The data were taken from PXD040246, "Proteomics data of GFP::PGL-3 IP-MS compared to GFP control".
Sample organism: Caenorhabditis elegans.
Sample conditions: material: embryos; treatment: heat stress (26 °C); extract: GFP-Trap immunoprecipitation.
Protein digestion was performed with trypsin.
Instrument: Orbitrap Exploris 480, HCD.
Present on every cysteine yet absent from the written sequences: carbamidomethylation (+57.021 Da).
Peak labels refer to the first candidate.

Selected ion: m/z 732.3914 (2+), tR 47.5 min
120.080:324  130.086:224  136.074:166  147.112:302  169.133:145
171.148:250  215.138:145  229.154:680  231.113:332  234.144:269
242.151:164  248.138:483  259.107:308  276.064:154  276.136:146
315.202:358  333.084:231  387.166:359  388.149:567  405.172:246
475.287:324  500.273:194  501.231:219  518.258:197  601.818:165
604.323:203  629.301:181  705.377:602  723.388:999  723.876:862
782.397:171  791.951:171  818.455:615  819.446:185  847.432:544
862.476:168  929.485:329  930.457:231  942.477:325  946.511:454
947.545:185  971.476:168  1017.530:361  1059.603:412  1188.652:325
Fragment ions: 120.08 -> F immonium | 130.09 -> y1-17 | 147.11 -> y1 | 215.14 -> internal LT | 234.14 -> y2 | 242.15 -> internal LQ | 248.14 -> a2 | 259.11 -> b2-17 | 276.14 -> b2 | 387.17 -> b3-18 | 388.15 -> b3-17 | 405.17 -> b3 | 475.29 -> y4 | 501.23 -> b4-17 | 518.26 -> b4 | 604.32 -> y5 | 629.30 -> b5-17 | 705.38 -> y6 | 723.39 -> prec-18^2+ | 723.88 -> prec-17^2+ | 818.46 -> y7 | 929.49 -> y8-17 | 946.51 -> y8 | 971.48 -> b8-18 | 1059.60 -> y9 | 1188.65 -> y10
Best match: QFELQLTELQSK
Confidence: confident
Modifications: none | Elemental formula: C65H106N16O22 | Calculated mass: 1462.7668 Da | Error: +1.0 ppm | Intensity explained: 65% | Backbone bonds with an ion: 9 of 11 | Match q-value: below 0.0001 | Protein: Myosin-4 (unc-54, P02566) | Taxon: Caenorhabditis elegans | Neutral mass: 1462.768 Da | Order not fixed by the main ion series: Q1-F2, L9-Q10